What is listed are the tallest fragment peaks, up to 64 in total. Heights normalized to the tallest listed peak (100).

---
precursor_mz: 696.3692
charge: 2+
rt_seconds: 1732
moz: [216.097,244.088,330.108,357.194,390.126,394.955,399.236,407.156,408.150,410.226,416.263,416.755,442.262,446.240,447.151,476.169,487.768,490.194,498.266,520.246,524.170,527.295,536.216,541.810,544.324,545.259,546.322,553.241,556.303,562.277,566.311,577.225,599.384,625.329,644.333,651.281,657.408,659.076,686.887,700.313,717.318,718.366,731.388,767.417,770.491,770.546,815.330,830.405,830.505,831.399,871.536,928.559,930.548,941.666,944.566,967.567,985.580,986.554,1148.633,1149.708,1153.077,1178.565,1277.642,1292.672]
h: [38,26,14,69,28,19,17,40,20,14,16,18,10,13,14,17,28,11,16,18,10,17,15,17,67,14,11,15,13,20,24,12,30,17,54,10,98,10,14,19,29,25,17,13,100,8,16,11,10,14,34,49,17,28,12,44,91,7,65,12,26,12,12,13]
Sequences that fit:
1) NEYGGTILQQLR (0.99)
Modified residues: none | Elemental formula: C60H98N18O20 | Precursor error: +2.4 ppm | Matched intensity: 50% | Precursor neutral mass: 1390.724 Da
Ion assignments: 216.097 = a2, 390.126 = b3-NH3, 399.236 = y3-NH3, 407.156 = b3, 416.263 = y3, 447.151 = b4-NH3, 527.295 = y4-NH3, 544.324 = y4, 566.311 = y10-NH3++, 657.408 = y5, 717.318 = b7-H2O, 770.491 = y6, 830.405 = b8-H2O, 831.399 = b8-NH3, 871.536 = y7, 928.559 = y8, 967.567 = y9-H2O, 985.580 = y9, 1148.633 = y10

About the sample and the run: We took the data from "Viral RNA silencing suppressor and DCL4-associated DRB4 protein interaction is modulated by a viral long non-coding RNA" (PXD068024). Biological source: Nicotiana benthamiana. Sample conditions: material: leaf; treatment: TurboID-EYFP-p14 (bait); extract: streptavidin enrichment of biotinylated proteins; dose: 200 µM biotin; time: 40 h post-infiltration plus 6 h biotin; method: timsTOF Pro 2, DDA. The peptides result from digestion with trypsin.